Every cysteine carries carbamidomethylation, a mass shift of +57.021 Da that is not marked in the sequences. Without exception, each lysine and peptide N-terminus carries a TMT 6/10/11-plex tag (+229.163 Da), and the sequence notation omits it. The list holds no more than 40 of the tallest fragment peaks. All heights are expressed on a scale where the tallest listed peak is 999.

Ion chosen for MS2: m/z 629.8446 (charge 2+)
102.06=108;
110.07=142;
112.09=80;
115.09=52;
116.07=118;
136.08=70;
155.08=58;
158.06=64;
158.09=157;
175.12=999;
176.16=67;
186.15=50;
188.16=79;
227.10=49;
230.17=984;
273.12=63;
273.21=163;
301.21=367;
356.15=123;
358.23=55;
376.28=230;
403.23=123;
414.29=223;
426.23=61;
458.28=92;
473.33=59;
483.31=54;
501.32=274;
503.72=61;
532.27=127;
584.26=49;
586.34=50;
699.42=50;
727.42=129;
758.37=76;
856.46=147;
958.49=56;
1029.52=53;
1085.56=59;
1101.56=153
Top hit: ALSPEELDR
Match probability: 99%
Runners-up: -
Monoisotopic mass: 1257.6768 Da; Explained intensity: 75%; Backbone bonds with an ion: 6 of 8; Taxon: Mus musculus; Observed mass: 1257.675 Da; Stretches of unproven order: P4-E5, L7-D8
Peak labels:
mz,ion
175.12,y1
230.17,intact tag
301.21,b1
501.32,b3
414.29,b2
273.21,a1
158.09,y1-NH3
856.46,b6
727.42,b5
532.27,y4
403.23,y3
356.15,int(PEE)
102.06,imm. E
112.09,imm. R-NH3
758.37,y6
273.12,y2-NH3
473.33,a3
958.49,y8
483.31,b3-H2O
699.42,a5
227.10,int(PE)
584.26,int(PEELD)

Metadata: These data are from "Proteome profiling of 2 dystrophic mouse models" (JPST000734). Source organism: Mus musculus. The sample: strain: C57BL/6 background; material: tibialis anterior muscle; health: mixed: healthy and Duchenne muscular dystrophy models; multiplexed genotypes: wild type, mdx, mdx52 (3 mice each); fraction: IEF fraction 25. The digesting enzyme was trypsin. Precursors were fragmented using HCD; instrument: Q Exactive.